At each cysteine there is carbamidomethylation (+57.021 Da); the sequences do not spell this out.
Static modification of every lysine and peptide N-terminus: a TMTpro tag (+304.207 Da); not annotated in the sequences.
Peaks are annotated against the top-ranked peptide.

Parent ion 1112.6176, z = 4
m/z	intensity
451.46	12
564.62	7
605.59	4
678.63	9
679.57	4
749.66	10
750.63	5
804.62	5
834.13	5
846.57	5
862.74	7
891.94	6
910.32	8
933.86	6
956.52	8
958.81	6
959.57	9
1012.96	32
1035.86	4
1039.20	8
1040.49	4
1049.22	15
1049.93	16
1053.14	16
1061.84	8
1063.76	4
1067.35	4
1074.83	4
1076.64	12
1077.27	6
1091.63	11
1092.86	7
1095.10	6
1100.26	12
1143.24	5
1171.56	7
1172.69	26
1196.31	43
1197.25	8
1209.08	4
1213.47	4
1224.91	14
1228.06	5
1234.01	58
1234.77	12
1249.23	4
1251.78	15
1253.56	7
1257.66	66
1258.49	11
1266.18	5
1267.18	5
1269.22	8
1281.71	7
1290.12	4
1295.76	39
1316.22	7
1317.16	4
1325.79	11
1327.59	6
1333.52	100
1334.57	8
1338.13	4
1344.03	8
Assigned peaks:
mz,ion
451.46,y(1)
564.62,y(2)
678.63,y(3)
679.57,y(3) isotope
749.66,y(4)
750.63,y(4) isotope
862.74,y(5)
933.86,y(6)
956.52,y(15) 2+ or b(9) 2+
1049.22,b(11) 2+
1076.64,b(21) 3+
1333.52,y(22) 2+
First choice: KKEPVGDDESVPENVLSFDDLTADALANLK with an M+1 precursor
Posterior probability: 75%
Competing matches: other, probability 25%
Precursor neutral mass: 4446.441 Da (M+1 peak)

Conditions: Source organism: Homo sapiens. Recorded for this sample: strain: Ramos; material: cells. Cleaved with trypsin. The data were collected using CID fragmentation. MS2 resolution: low (0.5 m/z tolerance).